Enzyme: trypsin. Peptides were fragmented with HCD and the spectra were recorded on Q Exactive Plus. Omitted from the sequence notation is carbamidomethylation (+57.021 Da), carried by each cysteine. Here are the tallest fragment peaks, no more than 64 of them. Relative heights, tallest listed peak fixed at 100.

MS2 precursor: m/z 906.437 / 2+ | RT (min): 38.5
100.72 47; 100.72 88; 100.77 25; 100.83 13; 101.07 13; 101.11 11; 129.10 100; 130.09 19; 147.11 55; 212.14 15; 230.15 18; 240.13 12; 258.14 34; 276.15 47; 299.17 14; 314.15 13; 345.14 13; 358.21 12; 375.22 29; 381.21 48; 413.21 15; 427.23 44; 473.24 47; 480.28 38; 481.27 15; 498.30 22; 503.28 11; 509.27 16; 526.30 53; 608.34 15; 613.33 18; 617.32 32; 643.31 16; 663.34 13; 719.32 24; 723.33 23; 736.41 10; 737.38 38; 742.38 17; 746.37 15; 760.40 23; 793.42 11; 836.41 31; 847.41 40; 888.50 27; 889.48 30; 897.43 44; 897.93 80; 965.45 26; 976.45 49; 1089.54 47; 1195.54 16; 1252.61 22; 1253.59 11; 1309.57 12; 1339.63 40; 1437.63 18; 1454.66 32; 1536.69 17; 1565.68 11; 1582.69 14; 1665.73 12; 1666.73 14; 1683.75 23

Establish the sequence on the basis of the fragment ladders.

Precursor at m/z 906.437 and 2+, hence neutral mass 1810.859 Da.

y-ion series, C-terminus onward, starting at 19.018 (water plus a proton):
y1 147.11: +128.09 = K
y2 276.15: +129.04 = E
y3 375.22: +99.07 = V
y4 503.28: +128.06 = Q
y5 617.32: +114.04 = N
y6 746.37: +129.05 = E
y7 847.41: +101.04 = T
y8 976.45: +129.04 = E
y9 1089.54: +113.09 = L/I
y10 1252.61: +163.07 = Y
y11 1339.63: +87.02 = S
y12 1454.66: +115.03 = D
y14 1683.75: +229.09 = a mass that would fit Q + T
Remaining mass between the last y ion and MH+: 128.12 = K

b series (read from the N-terminus; start 1.007, a proton):
b2 230.15: +229.14 = a mass that would fit K + T
b3 358.21: +128.06 = Q
b4 473.24: +115.03 = D
b6 723.33: +250.09 = a mass that would fit S + Y
b7 836.41: +113.08 = L/I
b8 965.45: +129.04 = E
b10 1195.54: +230.09 = a mass that would fit E + T, or M + V
b11 1309.57: +114.03 = N
b12 1437.63: +128.06 = Q
b13 1536.69: +99.06 = V
b14 1665.73: +129.04 = E
MH+ minus water minus the last b ion: 128.13 = K

The complement of y 1683.75 lies 101.03 from b 230.15: T

So the match is KTQDSYLETENQVEK, and its mass works out to 1810.858 Da. These steps cannot tell L from I.

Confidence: high
Ion assignments: imm Q at 101.07; a1 at 101.11; y1-H2O at 129.10; y1-NH3 at 130.09; y1 at 147.11; b2-H2O at 212.14; b2 at 230.15; y2-H2O at 258.14; y2 at 276.15; internal TQD at 345.14; b3 at 358.21; y3 at 375.22; b4 at 473.24; y4 at 503.28; y5 at 617.32; b12 2+ at 719.32; b6 at 723.33; y6 at 746.37; b7 at 836.41; y7 at 847.41; prec-H2O 2+ at 897.43; prec-NH3 2+ at 897.93; b8 at 965.45; y8 at 976.45; y9 at 1089.54; b10 at 1195.54; y10 at 1252.61; b11 at 1309.57; y11 at 1339.63; b12 at 1437.63; y12 at 1454.66; b13 at 1536.69; y13-NH3 at 1565.68; b14 at 1665.73; y14-NH3 at 1666.73; y14 at 1683.75